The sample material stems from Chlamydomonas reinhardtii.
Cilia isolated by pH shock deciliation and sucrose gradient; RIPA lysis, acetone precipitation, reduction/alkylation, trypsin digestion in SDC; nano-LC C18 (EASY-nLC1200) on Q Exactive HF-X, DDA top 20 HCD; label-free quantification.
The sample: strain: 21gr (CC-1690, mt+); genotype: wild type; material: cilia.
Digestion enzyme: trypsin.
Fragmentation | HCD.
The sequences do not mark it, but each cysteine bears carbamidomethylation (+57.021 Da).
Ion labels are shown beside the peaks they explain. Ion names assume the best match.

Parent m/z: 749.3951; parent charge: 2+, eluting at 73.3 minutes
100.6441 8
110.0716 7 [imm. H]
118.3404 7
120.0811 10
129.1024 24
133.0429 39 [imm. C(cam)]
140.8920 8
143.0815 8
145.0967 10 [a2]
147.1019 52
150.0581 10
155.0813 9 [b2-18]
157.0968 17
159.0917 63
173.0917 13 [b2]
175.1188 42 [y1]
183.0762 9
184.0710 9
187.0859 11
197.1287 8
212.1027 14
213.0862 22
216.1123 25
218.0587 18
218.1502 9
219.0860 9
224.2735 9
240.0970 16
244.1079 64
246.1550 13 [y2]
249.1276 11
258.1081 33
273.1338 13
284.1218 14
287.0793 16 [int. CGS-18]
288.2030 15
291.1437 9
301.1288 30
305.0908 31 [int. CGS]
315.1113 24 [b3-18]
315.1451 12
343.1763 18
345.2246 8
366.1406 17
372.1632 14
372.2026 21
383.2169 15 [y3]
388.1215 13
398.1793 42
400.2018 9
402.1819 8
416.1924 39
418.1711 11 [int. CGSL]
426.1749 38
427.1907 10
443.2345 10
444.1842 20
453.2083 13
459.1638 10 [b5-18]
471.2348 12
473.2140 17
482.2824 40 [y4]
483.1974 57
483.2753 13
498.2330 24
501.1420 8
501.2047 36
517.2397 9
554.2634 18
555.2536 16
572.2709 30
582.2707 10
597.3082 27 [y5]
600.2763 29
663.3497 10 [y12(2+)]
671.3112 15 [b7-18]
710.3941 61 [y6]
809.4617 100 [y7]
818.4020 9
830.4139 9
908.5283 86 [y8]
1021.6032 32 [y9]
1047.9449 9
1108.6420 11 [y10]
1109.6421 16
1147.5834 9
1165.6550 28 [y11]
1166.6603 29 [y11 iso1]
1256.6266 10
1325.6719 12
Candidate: ATCGSLVVIDVHAR [very strong]
Calculated monoisotopic mass: 1496.7769 Da; Precursor mass error: -0.9 ppm; Intensity explained: 36%; Backbone bonds with an ion: 12 of 13; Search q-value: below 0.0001; Stretches of unproven order: A1-T2